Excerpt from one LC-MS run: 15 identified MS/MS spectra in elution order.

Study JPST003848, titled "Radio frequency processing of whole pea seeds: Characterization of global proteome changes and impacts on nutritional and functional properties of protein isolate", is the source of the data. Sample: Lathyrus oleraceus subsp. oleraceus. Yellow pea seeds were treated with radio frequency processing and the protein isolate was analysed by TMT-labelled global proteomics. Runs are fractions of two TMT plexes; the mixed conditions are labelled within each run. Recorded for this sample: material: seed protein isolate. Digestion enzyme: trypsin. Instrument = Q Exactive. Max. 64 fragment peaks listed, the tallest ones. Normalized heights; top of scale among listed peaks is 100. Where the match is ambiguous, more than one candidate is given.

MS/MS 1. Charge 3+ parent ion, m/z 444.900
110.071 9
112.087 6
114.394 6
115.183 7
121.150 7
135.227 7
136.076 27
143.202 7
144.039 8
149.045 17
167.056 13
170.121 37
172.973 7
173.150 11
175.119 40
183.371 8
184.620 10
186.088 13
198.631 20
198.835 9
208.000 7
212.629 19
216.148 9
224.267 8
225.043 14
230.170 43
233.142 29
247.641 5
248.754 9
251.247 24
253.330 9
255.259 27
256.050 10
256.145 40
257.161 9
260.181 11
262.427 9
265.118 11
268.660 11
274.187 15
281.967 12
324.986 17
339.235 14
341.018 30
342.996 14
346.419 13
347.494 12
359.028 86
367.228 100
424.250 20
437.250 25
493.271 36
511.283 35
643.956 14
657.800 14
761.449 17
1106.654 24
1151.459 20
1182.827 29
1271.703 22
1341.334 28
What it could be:
  (tmt)-HGSAGQEYVR, 0.99
Matched intensity: 37%; Bonds covered: 6 of 9; Protein match: Dehydrin 2 (Dhn2, O04117); Residues: 180-189; Neutral mass: 1331.678 Da
Ion assignments:
mz,ion
175.119,y1
274.187,y2
437.250,y3
367.228,b1
424.250,b2
212.629,b2(2+)
511.283,b3
256.145,b3(2+)
257.161,y2-NH3
493.271,b3-H2O
339.235,a1
110.071,immonium H
112.087,immonium R-NH3
136.076,immonium Y
230.170,tag ion

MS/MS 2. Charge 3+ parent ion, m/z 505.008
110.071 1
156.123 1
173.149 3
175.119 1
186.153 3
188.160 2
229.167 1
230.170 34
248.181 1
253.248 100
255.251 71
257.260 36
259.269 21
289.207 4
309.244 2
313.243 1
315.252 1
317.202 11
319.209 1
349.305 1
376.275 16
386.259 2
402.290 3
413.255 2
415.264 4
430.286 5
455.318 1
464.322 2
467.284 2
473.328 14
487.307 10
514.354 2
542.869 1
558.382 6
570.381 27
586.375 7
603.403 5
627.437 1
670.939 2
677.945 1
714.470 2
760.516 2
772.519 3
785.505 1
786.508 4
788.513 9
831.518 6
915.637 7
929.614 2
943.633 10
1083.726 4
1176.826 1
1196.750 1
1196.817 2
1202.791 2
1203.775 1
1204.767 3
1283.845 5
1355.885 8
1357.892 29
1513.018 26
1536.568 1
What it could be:
  (tmt)-SIGVK(tmt)PPK(tmt), 0.99
Matched intensity: 31%; Bonds covered: 7 of 7; Neutral mass: 1512.002 Da
Ion assignments:
mz,ion
376.275,y1
473.328,y2
570.381,y3
464.322,y4(2+)
1083.726,y6
1196.817,y7
317.202,b1
430.286,b2
487.307,b3
586.375,b4
943.633,b5
455.318,y2-H2O
289.207,a1
402.290,a2
558.382,a4
915.637,a5
514.354,internal GVK(tmt)
627.437,internal IGVK(tmt)
230.170,tag ion

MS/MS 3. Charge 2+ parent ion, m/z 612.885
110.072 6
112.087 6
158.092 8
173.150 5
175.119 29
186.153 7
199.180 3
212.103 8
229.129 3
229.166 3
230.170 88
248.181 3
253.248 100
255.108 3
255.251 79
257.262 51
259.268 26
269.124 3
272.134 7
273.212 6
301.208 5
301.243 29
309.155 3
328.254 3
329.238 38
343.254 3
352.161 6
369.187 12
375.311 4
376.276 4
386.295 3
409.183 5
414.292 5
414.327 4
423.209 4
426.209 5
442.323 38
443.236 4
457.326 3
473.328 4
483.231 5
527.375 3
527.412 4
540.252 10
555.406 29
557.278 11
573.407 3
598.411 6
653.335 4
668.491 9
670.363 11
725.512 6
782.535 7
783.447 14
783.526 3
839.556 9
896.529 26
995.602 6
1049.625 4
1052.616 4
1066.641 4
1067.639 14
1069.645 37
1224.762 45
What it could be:
  (tmt)-VLILGGGPNR, 0.99
Matched intensity: 52%; Bonds covered: 8 of 9; Protein match: Carbamoyl phosphate synthase arginine-specific large chain, chloroplastic (KIW84_057661, A0A9D5AP59); Residues: 638-647; Neutral mass: 1223.755 Da
Ion assignments:
mz,ion
175.119,y1
443.236,y4
557.278,y6
670.363,y7
783.447,y8
896.529,y9
329.238,b1
442.323,b2
555.406,b3
668.491,b4
725.512,b5
782.535,b6
839.556,b7
158.092,y1-NH3
272.134,y2-NH3
369.187,y3-NH3
426.209,y4-NH3
483.231,y5-NH3
540.252,y6-NH3
653.335,y7-NH3
301.243,a1
414.327,a2
527.412,a3
1224.762,prec
212.103,internal GGP
269.124,internal GPN
112.087,immonium R-NH3
230.170,tag ion

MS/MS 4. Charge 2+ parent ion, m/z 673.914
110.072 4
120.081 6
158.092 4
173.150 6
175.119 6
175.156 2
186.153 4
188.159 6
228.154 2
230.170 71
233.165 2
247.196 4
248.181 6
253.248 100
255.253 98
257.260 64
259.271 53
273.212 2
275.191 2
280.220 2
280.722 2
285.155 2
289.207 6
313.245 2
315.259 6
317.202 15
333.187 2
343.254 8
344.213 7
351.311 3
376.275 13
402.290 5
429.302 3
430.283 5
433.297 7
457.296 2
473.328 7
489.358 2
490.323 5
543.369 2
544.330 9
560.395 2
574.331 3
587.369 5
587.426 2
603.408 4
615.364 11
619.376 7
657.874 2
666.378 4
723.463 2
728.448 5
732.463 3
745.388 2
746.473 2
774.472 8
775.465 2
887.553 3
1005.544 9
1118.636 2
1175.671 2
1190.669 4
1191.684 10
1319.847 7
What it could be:
  (tmt)-SLNALWGK(tmt), 0.90
Matched intensity: 25%; Bonds covered: 7 of 7; Protein match: Eukaryotic translation initiation factor 3 subunit E (KIW84_062664, A0A9D4W7U7); Residues: 163-170; Neutral mass: 1345.813 Da
Ion assignments:
mz,ion
376.275,y1
433.297,y2
619.376,y3
732.463,y4
317.202,b1
430.283,b2
544.330,b3
615.364,b4
728.448,b5
289.207,a1
402.290,a2
587.369,a4
230.170,tag ion
Further peaks fit a co-eluting peptide: (tmt)-LFLGNLQASR, 2+, precursor 674.40. Ions: y1 175.119, y3 333.187, b2 490.323, y5 574.331, b3 603.408, b5 774.472, b6 887.553, y9 1005.544

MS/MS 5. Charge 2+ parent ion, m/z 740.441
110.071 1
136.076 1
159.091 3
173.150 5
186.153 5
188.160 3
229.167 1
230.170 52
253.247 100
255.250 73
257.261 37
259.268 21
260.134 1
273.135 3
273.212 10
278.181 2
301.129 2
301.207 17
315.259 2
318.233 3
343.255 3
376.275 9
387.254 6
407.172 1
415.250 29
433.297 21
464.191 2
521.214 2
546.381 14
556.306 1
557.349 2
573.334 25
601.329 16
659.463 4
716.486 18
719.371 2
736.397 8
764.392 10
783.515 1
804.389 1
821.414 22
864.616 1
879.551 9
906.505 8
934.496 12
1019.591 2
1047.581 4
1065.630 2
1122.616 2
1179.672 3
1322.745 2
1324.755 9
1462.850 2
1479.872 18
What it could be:
  (tmt)-ANWYGLLGK(tmt), 0.99
Matched intensity: 54%; Bonds covered: 8 of 8; Neutral mass: 1478.867 Da
Ion assignments:
mz,ion
376.275,y1
433.297,y2
546.381,y3
659.463,y4
716.486,y5
879.551,y6
1065.630,y7
1179.672,y8
301.207,b1
415.250,b2
601.329,b3
764.392,b4
821.414,b5
934.496,b6
1047.581,b7
804.389,b5-NH3
273.212,a1
387.254,a2
573.334,a3
736.397,a4
906.505,a6
1019.591,a7
1479.872,prec
407.172,internal WYG
464.191,internal NWY
521.214,internal NWYG
136.076,immonium Y
159.091,immonium W
230.170,tag ion

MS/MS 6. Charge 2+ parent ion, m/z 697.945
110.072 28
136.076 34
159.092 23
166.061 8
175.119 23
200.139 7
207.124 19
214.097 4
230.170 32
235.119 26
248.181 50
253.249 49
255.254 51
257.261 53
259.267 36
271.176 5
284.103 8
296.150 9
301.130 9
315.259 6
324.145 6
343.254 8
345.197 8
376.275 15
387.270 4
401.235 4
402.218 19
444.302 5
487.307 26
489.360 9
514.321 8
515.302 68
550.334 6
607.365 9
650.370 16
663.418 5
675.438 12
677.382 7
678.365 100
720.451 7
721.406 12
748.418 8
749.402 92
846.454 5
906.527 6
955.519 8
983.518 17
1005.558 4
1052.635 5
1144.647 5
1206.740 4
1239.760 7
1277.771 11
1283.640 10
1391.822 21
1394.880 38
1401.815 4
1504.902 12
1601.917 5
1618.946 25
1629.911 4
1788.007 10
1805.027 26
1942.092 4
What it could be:
  (tmt)-ITYIWIK(tmt), 0.90
Matched intensity: 18%; Bonds covered: 6 of 6; Protein match: NAD-dependent epimerase/dehydratase domain-containing protein (KIW84_063948, A0A9D4WA96); Residues: 502-508; Neutral mass: 1393.875 Da
Ion assignments:
mz,ion
376.275,y1
489.360,y2
675.438,y3
1052.635,y6
343.254,b1
444.302,b2
607.365,b3
720.451,b4
906.527,b5
315.259,a1
1394.880,prec
136.076,immonium Y
159.092,immonium W
230.170,tag ion

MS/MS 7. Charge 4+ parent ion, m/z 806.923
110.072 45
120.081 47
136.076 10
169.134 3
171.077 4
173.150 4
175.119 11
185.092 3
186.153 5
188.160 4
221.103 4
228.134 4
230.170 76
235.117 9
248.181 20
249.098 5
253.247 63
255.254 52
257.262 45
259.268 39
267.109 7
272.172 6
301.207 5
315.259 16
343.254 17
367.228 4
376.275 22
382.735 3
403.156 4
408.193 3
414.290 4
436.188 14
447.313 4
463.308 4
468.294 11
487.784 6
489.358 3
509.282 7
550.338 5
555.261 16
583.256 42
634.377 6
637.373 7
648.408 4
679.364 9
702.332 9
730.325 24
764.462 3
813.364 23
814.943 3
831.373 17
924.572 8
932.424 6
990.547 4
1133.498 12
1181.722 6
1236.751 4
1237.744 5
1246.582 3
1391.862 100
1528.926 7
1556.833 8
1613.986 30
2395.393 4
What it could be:
  [+229.1629]-GC[+45.9877]FFTTSGGLSSFEHPLNELK[+229.1629]PVPR, 0.90
Protein match: DUF3700 domain-containing protein (KIW84_065526, A0A9D5AAI0); Residues: 188-212; Neutral mass: 3223.663 Da
Ion assignments:
mz,ion
175.119,y1
272.172,y2
468.294,y4
1181.722,y8
1391.862,y10
1528.926,y11
436.188,b2
583.256,b3
730.325,b4
831.373,b5
932.424,b6
1133.498,b9
1246.582,b10
813.364,b5-H2O
408.193,a2
555.261,a3
702.332,a4
228.134,internal LN
235.117,internal HP
249.098,internal EH-H2O
267.109,internal EH
924.572,internal PLNELK[+229.1629]
110.072,immonium H
120.081,immonium F
230.170,tag ion

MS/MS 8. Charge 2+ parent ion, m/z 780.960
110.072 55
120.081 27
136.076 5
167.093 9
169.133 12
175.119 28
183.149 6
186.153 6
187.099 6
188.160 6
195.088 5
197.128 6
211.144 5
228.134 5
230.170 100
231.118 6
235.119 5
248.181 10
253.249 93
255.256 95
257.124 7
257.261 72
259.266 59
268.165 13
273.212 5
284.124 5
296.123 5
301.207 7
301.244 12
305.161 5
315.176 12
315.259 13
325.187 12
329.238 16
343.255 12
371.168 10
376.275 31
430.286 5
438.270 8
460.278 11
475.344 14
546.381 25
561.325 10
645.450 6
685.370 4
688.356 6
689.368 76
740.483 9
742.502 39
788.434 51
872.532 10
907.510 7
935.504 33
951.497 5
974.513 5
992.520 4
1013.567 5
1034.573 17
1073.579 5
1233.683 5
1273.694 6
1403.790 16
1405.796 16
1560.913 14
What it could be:
  (tmt)-VMTQPINLIFR, 0.90
Matched intensity: 20%; Bonds covered: 6 of 10; Neutral mass: 1559.905 Da
Ion assignments:
mz,ion
175.119,y1
872.532,y7
329.238,b1
460.278,b2
561.325,b3
1013.567,b7
305.161,y2-NH3
301.244,a1
1560.913,prec
120.081,immonium F
230.170,tag ion

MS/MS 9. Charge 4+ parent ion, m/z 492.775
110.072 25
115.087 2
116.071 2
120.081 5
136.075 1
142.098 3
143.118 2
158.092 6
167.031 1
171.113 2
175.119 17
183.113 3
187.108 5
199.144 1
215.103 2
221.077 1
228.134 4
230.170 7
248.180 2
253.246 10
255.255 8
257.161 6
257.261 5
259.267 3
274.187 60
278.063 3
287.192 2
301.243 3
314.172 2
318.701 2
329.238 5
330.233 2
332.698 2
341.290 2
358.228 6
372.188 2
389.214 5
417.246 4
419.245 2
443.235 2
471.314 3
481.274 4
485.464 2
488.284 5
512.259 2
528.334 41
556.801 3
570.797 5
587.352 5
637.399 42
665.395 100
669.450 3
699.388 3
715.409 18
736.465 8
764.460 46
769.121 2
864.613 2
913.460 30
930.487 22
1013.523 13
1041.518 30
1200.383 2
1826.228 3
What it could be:
  [+229.1629]-GAIGHVC[+45.9877]QVIGAVVDVR, 0.90
Neutral mass: 1967.071 Da
Ion assignments:
mz,ion
175.119,y1
274.187,y2
389.214,y3
488.284,y4
587.352,y5
715.409,y7
287.192,b1
358.228,b2
471.314,b3
528.334,b4
665.395,b5
764.460,b6
913.460,b7
1041.518,b8
570.797,b9(2+)
158.092,y1-NH3
257.161,y2-NH3
372.188,y3-NH3
512.259,b8-H2O(2+)
330.233,a2
637.399,a5
736.465,a6
1013.523,a8
143.118,internal IG-CO
171.113,internal IG
187.108,internal VD-CO
199.144,internal VV
215.103,internal VD
228.134,internal QV
278.063,internal C[+45.9877]Q
314.172,internal VVD
110.072,immonium H
230.170,tag ion

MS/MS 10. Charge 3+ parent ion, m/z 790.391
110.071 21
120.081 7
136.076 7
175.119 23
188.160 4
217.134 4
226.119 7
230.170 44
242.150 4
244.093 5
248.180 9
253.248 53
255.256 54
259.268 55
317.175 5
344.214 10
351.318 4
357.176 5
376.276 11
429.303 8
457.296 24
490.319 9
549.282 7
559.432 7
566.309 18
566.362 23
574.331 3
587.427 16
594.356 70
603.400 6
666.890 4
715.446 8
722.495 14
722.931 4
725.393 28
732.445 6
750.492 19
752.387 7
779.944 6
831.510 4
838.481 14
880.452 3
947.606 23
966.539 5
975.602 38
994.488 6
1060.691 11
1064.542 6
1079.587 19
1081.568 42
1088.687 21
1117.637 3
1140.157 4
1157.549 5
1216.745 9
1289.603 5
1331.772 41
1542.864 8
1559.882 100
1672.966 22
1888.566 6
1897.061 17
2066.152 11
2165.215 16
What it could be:
  (tmt)-NLHMLQDMYNQWPFFR, 0.99
Matched intensity: 36%; Bonds covered: 13 of 15; Neutral mass: 2368.151 Da
Ion assignments:
mz,ion
175.119,y1
566.309,y4
752.387,y5
880.452,y6
994.488,y7
1157.549,y8
344.214,b1
457.296,b2
594.356,b3
725.393,b4
838.481,b5
966.539,b6
1081.568,b7
549.282,y4-NH3
1064.542,b7-NH3
429.303,a2
566.362,a3
357.176,internal LQD
110.071,immonium H
120.081,immonium F
136.076,immonium Y
230.170,tag ion

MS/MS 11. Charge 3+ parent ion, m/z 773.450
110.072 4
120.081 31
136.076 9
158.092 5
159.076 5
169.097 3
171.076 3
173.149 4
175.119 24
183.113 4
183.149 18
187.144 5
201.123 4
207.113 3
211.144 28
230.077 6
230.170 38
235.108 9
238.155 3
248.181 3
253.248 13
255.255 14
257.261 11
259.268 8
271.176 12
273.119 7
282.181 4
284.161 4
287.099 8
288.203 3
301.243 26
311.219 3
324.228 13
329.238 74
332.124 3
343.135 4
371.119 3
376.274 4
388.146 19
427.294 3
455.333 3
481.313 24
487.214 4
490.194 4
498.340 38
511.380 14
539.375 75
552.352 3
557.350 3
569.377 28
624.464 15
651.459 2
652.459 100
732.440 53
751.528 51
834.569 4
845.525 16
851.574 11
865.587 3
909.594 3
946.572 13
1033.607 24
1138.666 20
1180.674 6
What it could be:
  (tmt)-VPIIVTGNDFSTLYAPLIR, 0.99
Matched intensity: 88%; Bonds covered: 14 of 18; Neutral mass: 2317.328 Da
Ion assignments:
mz,ion
175.119,y1
288.203,y2
498.340,y4
569.377,y5
732.440,y6
845.525,y7
946.572,y8
1033.607,y9
1180.674,y10
329.238,b1
539.375,b3
652.459,b4
751.528,b5
909.594,b7
1138.666,b9
158.092,y1-NH3
271.176,y2-NH3
481.313,y4-NH3
552.352,y5-NH3
834.569,b6-H2O
301.243,a1
511.380,a3
624.464,a4
159.076,internal TG
169.097,internal AP
183.113,internal VT-H2O
183.149,internal PI-CO
201.123,internal VT
207.113,internal FS-CO
211.144,internal PI
230.077,internal ND
235.108,internal FS
273.119,internal TGN
282.181,internal APL
287.099,internal GND
324.228,internal PII
388.146,internal TGND
427.294,internal IIVT
120.081,immonium F
136.076,immonium Y
230.170,tag ion

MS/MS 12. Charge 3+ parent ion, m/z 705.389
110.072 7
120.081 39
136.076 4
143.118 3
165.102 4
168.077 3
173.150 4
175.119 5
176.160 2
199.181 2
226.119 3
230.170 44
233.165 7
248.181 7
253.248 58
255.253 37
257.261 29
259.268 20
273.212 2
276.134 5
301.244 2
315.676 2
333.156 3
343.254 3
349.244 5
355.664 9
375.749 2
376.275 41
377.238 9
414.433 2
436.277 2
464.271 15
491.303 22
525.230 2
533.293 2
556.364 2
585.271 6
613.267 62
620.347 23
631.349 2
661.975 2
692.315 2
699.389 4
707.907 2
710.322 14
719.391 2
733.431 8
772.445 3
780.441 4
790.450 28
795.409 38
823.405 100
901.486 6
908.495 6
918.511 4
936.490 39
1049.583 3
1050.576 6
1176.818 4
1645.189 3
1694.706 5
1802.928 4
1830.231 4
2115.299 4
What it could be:
  [+229.1629]-FSC[+45.9877]PIILFQGLEDK[+229.1629], 0.90
Protein match: Peptidase S9 prolyl oligopeptidase catalytic domain-containing protein (KIW84_054972, A0A9D4WX24); Residues: 658-671; Neutral mass: 2113.145 Da
Ion assignments:
mz,ion
376.275,y1
491.303,y2
620.347,y3
733.431,y4
790.450,y5
918.511,y6
533.293,y7(2+)
377.238,b1
464.271,b2
613.267,b3
710.322,b4
823.405,b5
936.490,b6
1049.583,b7
772.445,y5-H2O
901.486,y6-NH3
692.315,b4-H2O
349.244,a1
436.277,a2
585.271,a3
795.409,a5
908.495,a6
699.389,prec-H2O(3+)
276.134,internal FQ
333.156,internal FQG
120.081,immonium F
230.170,tag ion

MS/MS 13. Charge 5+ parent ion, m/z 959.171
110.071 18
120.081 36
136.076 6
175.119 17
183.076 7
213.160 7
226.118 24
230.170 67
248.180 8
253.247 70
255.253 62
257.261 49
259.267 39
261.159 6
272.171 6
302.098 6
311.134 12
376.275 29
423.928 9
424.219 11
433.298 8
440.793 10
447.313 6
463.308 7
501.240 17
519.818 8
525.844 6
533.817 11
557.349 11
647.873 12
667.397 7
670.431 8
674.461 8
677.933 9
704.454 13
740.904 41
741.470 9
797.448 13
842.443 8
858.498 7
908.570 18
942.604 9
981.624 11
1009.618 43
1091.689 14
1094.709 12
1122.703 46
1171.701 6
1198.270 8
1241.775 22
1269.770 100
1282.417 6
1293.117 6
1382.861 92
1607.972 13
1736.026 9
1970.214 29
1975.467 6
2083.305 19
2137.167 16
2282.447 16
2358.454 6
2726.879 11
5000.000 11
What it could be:
  (tmt)-SK(tmt)PHTIFLPQQTDADFILVVLSGK(tmt)AILTVLK(tmt)PNDR, 0.90
Matched intensity: 53%; Bonds covered: 15 of 34; Neutral mass: 4790.819 Da
Ion assignments:
mz,ion
175.119,y1
501.240,y4
858.498,y5
1171.701,y8
1970.214,y14
2083.305,y15
1091.689,y16(2+)
674.461,b2
908.570,b4
1009.618,b5
1122.703,b6
1269.770,b7
423.928,b7(3+)
1382.861,b8
1607.972,b10
1736.026,b11
981.624,a5
1094.709,a6
1241.775,a7
213.160,internal LV
226.118,internal PQ
261.159,internal IF
302.098,internal DAD
110.071,immonium H
120.081,immonium F
230.170,tag ion

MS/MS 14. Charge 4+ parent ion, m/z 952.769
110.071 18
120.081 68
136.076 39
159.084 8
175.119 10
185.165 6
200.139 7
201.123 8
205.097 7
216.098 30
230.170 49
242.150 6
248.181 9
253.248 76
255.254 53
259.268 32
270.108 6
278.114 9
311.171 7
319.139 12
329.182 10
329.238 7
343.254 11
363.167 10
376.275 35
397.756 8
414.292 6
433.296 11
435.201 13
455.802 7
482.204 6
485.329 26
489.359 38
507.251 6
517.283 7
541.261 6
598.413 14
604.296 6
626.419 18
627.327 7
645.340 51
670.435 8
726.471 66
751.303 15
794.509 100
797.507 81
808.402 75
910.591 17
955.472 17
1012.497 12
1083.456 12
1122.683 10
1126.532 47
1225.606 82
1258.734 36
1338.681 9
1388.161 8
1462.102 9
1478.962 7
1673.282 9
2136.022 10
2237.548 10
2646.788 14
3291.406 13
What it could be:
  (tmt)-EASQYFGNVLSQFVTNLASATDITNLPAHLK(tmt), 0.90
Matched intensity: 55%; Bonds covered: 13 of 30; Protein match: Saccharopine dehydrogenase (NAD(+), L-glutamate-forming) (KIW84_040717, A0A9D4XAT3); Residues: 416-446; Neutral mass: 3807.047 Da
Ion assignments:
mz,ion
376.275,y1
489.359,y2
626.419,y3
794.509,y5
397.756,y5(2+)
1122.683,y8
517.283,b3
645.340,b4
808.402,b5
955.472,b6
1012.497,b7
1126.532,b8
1225.606,b9
1338.681,b10
627.327,b4-H2O
201.123,internal LS
205.097,internal FG
216.098,internal SQ
311.171,internal LSQ-H2O
319.139,internal FGN
329.182,internal LSQ
363.167,internal SQF
482.204,internal YFGN
110.071,immonium H
120.081,immonium F
136.076,immonium Y
230.170,tag ion
Further peaks fit a co-eluting peptide: (tmt)-LAAIQALYNALGFAQANFSNDMER, 3+, precursor 953.16. Ions: y1 175.119, b2 414.292, y3 435.201, b3 485.329, b4 598.413, b5 726.471, y6 751.303, b6 797.507, b7 910.591, y9 1083.456, b10 1258.734

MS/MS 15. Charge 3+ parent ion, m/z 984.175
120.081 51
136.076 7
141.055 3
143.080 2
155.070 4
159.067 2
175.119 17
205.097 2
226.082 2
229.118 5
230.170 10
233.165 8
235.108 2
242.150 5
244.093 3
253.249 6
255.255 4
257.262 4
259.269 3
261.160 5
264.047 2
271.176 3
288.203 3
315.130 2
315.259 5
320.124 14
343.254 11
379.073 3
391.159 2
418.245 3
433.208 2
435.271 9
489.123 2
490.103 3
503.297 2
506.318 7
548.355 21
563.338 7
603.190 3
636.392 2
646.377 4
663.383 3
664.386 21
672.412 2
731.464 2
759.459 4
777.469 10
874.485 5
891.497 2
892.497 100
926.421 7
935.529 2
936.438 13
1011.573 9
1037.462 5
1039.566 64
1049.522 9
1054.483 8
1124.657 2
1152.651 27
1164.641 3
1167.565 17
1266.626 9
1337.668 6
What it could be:
  [+229.1629]-IYGTIDFIFGDAAAVLQNC[+45.9877]DIFIR, 0.90
Protein match: Pectinesterase (KIW84_076417, A0A9D4VWF3); Residues: 323-346; Neutral mass: 2949.503 Da
Ion assignments:
mz,ion
175.119,y1
288.203,y2
435.271,y3
548.355,y4
663.383,y5
926.421,y7
1054.483,y8
1167.565,y9
1266.626,y10
1337.668,y11
343.254,b1
506.318,b2
563.338,b3
664.386,b4
777.469,b5
892.497,b6
1039.566,b7
1152.651,b8
271.176,y2-NH3
418.245,y3-NH3
1037.462,y8-NH3
646.377,b4-H2O
759.459,b5-H2O
874.485,b6-H2O
315.259,a1
636.392,a4
1011.573,a7
1124.657,a8
143.080,internal AA
205.097,internal FG
229.118,internal ID
233.165,internal FI-CO
242.150,internal LQ
244.093,internal GDA
261.160,internal FI
264.047,internal NC[+45.9877]
315.130,internal GDAA
320.124,internal FGD
379.073,internal NC[+45.9877]D
391.159,internal FGDA
433.208,internal IFGD
120.081,immonium F
136.076,immonium Y
230.170,tag ion